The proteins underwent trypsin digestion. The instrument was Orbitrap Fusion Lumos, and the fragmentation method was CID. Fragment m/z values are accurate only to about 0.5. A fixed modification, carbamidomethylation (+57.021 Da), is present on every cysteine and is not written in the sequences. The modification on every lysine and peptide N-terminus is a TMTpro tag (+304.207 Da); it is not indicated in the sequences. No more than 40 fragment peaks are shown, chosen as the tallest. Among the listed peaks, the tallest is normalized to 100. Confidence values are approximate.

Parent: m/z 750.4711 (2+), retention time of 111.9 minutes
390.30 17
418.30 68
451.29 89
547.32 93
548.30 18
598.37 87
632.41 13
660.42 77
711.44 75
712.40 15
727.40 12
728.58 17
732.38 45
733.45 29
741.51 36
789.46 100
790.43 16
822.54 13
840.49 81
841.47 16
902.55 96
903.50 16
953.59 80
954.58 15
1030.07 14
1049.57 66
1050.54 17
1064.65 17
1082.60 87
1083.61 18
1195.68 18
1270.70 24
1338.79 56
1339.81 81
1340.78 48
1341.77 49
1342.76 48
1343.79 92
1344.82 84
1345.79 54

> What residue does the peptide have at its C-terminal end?
That is lysine (K).

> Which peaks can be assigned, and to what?
390.30 a1+ | 418.30 b1+ | 451.29 y1+ | 547.32 b2+ | 548.30 b2+ iso1 | 598.37 y2+ | 632.41 a3+ | 660.42 b3+ | 711.44 y3+ | 712.40 y3+ iso1 | 741.51 parent-H2O++ | 789.46 b4+ | 790.43 b4+ iso1 | 822.54 y4-H2O+ | 840.49 y4+ | 841.47 y4+ iso1 | 902.55 b5+ | 903.50 b5+ iso1 | 953.59 y5+ | 954.58 y5+ iso1 | 1049.57 b6+ | 1050.54 b6+ iso1 | 1064.65 y6-H2O+ | 1082.60 y6+ | 1083.61 y6+ iso1

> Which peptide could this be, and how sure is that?
LEIELFK
Confidence: 99%

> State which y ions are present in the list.
y1, y2, y3, y4, y5 and y6.

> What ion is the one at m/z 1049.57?
The ion b6+ gives the peak at m/z 1049.57; it corresponds to the first 6 residues (LEIELF), charge 1+.

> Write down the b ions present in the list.
b1, b2, b3, b4, b5 and b6.